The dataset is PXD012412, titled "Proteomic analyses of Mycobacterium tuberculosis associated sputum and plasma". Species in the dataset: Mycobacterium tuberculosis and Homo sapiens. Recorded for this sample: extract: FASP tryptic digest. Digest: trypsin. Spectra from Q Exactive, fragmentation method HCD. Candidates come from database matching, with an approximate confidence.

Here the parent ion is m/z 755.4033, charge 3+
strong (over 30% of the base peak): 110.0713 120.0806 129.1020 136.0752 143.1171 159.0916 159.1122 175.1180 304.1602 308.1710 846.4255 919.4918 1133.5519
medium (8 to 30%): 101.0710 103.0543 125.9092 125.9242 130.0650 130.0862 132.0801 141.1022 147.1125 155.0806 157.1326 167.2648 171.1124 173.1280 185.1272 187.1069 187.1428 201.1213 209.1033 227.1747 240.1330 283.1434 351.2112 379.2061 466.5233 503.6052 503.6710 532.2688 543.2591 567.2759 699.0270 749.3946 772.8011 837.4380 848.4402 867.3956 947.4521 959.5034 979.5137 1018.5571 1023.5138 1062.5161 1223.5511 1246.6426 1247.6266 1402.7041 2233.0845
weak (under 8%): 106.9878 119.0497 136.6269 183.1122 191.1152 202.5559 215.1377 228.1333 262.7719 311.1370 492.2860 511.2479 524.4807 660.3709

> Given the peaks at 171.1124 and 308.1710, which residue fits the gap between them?
The spacing of 137.0586 matches histidine (H), whose residue mass is 137.0589.

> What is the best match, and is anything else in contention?
VAHALAEGLGVIACIGEKLDER
Probability correct: 99%

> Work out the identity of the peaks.
immonium H (110.0713); a2 (143.1171); AL-CO internal (157.1326); b2 (171.1124); y1 (175.1180); AL internal (185.1272); AH internal (209.1033); GLG internal (228.1333); y2 (304.1602); b3 (308.1710); a4 (351.2112); b4 (379.2061); b5 (492.2860); y4 (532.2688); y10++ (567.2759); y5 (660.3709); b8 (749.3946); y7 (846.4255); b10 (919.4918); y8 (959.5034); b11 (1018.5571); y9 (1062.5161); y10 (1133.5519); y11 (1246.6426); y13 (1402.7041)

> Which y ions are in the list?
y1, y2, y4, y5, y7, y8, y9, y10, y11 and y13.